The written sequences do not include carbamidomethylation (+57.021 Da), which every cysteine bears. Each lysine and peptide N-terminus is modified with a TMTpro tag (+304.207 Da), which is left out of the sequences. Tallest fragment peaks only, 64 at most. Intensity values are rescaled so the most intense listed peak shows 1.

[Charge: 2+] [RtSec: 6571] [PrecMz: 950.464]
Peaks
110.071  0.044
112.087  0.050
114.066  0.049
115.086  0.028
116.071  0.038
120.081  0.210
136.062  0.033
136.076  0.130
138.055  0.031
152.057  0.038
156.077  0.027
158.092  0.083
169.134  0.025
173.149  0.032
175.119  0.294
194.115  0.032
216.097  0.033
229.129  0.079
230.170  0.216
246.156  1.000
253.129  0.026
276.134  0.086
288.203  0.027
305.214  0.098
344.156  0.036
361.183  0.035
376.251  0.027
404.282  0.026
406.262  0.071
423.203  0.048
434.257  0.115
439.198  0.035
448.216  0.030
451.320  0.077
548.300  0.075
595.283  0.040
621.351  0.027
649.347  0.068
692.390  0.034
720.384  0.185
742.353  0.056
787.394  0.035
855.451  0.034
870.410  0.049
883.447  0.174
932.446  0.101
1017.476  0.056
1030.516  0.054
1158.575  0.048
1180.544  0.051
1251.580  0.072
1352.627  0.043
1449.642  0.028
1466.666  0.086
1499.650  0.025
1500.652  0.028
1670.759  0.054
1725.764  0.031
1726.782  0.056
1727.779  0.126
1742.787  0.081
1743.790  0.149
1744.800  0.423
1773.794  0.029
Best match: ENTAYFQFFSDAR
Certainty: 99%
Mods: only the fixed ones; Chemical formula: C81[13C]7H123N19[15N]2O26; Theoretical neutral mass: 1898.9124 Da; Explained intensity: 65%; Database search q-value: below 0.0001; From protein: Microtubule-actin cross-linking factor 1, isoforms 1/2/3/4/5 (MACF1, Q9UPN3); Protein's organism: Homo sapiens; Measured neutral mass: 1898.913 Da; Order not fixed by the main ion series: none
Explained peaks: 112.087: immonium R-NH3, 120.081: immonium F, 136.076: immonium Y, 158.092: y1-NH3, 175.119: y1, 216.097: internal NT, 229.129: y2-NH3, 246.156: y2, 276.134: internal FQ, 305.214: cleaved tag, 344.156: y3-NH3, 361.183: y3, 406.262: a1, 423.203: internal FQF, 434.257: b1, 439.198: internal YFQ, 448.216: y4, 548.300: b2, 595.283: y5, 621.351: a3, 649.347: b3, 692.390: a4, 720.384: b4, 742.353: y6, 855.451: a5, 870.410: y7, 883.447: b5, 1017.476: y8, 1030.516: b6, 1158.575: b7, 1180.544: y9, 1251.580: y10, 1352.627: y11, 1449.642: y12-NH3, 1466.666: y12

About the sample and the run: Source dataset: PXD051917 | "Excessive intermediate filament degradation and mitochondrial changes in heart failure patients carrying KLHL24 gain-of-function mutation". The sample is from Homo sapiens. The proteins had been digested by trypsin. Spectra were acquired by HCD fragmentation; the instrument was Orbitrap Exploris 480.